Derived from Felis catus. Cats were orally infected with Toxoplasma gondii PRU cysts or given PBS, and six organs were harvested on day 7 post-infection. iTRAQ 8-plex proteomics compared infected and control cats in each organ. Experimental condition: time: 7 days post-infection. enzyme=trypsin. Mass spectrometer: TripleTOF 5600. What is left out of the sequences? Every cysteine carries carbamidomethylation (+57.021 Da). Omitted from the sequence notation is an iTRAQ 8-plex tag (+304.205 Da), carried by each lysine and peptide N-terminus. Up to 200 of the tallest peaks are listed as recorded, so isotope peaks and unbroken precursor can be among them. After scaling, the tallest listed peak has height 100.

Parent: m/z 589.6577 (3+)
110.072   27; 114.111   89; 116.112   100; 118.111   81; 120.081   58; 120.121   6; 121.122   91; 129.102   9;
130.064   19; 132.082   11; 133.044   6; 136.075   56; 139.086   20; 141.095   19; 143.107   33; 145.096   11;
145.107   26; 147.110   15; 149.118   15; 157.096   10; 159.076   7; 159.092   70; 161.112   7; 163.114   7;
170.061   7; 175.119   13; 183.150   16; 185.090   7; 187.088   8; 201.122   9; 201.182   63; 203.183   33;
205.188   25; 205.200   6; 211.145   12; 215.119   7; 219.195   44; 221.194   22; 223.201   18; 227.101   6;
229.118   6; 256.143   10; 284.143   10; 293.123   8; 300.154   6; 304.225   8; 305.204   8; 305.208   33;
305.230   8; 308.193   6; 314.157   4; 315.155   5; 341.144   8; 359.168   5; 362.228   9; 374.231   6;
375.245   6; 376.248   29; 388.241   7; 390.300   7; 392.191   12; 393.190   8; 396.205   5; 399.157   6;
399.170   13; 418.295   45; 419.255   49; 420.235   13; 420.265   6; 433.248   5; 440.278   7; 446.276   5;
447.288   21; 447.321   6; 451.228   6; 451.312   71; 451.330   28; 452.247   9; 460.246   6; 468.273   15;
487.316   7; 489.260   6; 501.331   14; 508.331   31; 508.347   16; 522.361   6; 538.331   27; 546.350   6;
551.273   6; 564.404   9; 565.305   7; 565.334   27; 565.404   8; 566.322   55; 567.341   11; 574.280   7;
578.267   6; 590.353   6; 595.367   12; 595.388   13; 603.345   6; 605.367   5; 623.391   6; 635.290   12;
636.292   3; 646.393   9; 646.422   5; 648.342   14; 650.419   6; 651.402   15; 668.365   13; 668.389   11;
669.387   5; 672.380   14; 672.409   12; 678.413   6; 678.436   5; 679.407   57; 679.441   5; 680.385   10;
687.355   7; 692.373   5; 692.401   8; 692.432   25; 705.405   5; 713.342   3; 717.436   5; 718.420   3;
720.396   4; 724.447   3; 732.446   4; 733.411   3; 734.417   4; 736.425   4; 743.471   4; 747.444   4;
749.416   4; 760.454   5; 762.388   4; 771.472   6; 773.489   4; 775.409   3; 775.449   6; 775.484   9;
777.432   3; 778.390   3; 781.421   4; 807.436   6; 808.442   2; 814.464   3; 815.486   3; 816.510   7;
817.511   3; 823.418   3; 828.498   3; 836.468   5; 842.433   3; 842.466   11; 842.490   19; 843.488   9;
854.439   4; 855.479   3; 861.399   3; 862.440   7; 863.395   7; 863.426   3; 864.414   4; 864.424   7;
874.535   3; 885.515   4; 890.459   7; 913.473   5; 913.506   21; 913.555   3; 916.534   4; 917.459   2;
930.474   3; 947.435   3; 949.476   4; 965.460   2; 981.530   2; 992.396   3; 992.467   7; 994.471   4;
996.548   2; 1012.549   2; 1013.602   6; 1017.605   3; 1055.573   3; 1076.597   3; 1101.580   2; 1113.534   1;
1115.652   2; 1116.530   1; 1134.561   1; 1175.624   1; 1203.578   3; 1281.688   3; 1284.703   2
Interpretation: NFLYAWCGK, 99%
Modified residues: only the fixed ones
Chemical formula: C69[13C]14H123N19[15N]2O19S
Theoretical neutral mass: 1765.9435 Da
Explained intensity: 34%
Bond coverage: 8 of 8
Protein: RNA helicase (DHX9, A0ABI7WE28)
Position in protein: 6-14
Organism: Felis catus
Stretches of unproven order: none
Annotation: 116.112 reporter | 121.122 reporter | 114.111 reporter | 118.111 reporter | 451.312 y1 | 159.092 imm(W) | 679.407 b3 | 136.075 imm(Y) | 566.322 b2 | 419.255 b1 | 538.331 a2 | 913.506 b5 | 508.347 y2 | 651.402 a3 | 668.365 y3 | 842.466 b4 | 133.044 imm(C(cam)) | 120.121 reporter | 885.515 a5 | 854.439 y4